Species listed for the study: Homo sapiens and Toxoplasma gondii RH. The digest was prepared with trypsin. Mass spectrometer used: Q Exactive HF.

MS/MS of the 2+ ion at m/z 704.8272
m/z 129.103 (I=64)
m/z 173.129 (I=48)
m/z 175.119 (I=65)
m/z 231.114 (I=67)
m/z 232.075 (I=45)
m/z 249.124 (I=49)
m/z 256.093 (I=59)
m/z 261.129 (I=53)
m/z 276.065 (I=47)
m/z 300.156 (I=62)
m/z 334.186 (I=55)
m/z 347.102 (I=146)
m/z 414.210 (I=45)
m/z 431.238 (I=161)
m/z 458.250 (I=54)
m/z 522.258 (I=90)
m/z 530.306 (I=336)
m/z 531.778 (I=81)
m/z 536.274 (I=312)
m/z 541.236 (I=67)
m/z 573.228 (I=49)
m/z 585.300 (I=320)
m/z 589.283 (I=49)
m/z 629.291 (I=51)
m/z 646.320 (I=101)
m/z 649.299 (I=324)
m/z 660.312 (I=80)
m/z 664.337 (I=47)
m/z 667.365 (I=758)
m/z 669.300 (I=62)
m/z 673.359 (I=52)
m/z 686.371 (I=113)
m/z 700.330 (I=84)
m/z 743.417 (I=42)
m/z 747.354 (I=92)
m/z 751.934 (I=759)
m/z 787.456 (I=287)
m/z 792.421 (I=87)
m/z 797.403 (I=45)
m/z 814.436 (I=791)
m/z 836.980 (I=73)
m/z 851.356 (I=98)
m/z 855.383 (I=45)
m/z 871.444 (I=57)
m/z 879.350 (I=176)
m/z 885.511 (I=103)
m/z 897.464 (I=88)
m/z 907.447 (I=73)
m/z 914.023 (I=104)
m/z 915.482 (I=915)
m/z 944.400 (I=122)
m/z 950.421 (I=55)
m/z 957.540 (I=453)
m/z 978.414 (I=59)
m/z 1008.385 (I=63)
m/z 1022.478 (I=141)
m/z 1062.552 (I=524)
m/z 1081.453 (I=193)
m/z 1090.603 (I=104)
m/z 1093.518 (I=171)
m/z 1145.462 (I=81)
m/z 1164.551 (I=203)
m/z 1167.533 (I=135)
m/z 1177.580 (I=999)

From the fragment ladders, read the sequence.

The uncharged mass of the precursor at m/z 704.8272 (2+) is 1407.640 Da.

Start at 19.018 (water plus a proton) and follow the y series from the C-terminus:
y1 175.119: +156.101 = R
y3 431.238: +256.119 = a mass that would fit Q + Q
y4 530.306: +99.068 = V
y5 667.365: +137.059 = H
y6 814.436: +147.071 = F
y7 915.482: +101.046 = T
y8 1062.552: +147.070 = F
y9 1177.580: +115.028 = D
What remains between the final y ion and the whole peptide (MH+)? 231.07 = possibly A + C(+57.02)

Reading the b ions from the N-terminus, with a proton (1.007) as the start:
b2 232.075: +231.068 = possibly A + C(+57.02)
b3 347.102: +115.027 = D
b? 879.350: +532.248 = an unread stretch
b? 978.414: +99.064 = V
From: last b ion; to: whole peptide (MH+ - H2O); difference: 412.22 = an unread stretch

These steps get as far as [231.068 Da]DFTFHV[256.119 Da]R, leaving the gaps open.

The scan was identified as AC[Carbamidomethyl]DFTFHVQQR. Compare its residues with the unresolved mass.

231.068 = AC[Carbamidomethyl] (calculated 231.068)
256.119 = QQ (calculated 256.117)
The peptide's calculated mass is 1407.635 Da.

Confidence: very high
Peak annotations:
- y1, 175.119
- y3, 431.238
- y4, 530.306
- y5, 667.365
- y5^2, 334.186
- y6, 814.436
- y7, 915.482
- y7^2, 458.250
- y8, 1062.552
- y8^2, 531.778
- y9, 1177.580
- b2, 232.075
- b3, 347.102
- b7, 879.350
- b8, 978.414
- y3-17, 414.210
- y6-17, 797.403
- y7-18, 897.464
- a7, 851.356
- a8, 950.421
- internal FT-18, 231.114
- internal FT, 249.124
- internal C[Carbamidomethyl]D, 276.065
Probably co-isolated: LGEMWNNTAADDKQPYEK/3 at m/z 703.99, with b3 300.156, y4 536.274, y8 1022.478, y9 1093.518, y10 1164.551